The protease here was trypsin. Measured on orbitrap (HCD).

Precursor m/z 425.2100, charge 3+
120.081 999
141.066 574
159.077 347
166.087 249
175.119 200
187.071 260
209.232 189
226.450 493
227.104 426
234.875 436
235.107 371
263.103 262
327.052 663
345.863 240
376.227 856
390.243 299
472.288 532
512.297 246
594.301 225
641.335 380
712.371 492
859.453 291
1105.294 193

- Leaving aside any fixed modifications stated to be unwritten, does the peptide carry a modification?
  The answer is no.

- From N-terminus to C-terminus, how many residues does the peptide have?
  Number of residues: 11.

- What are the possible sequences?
  GELDFAESLHR
Probability: 99%

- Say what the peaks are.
  120.08 -> imm F, 712.37 -> y6, 641.34 -> y5, 159.08 -> a2, 859.45 -> y7, 187.07 -> b2, 512.30 -> y4, 175.12 -> y1

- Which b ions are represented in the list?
  b2.

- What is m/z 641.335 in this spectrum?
  Peak at m/z 641.335, assigned y5: the last 5 residues (ESLHR), charge 1+.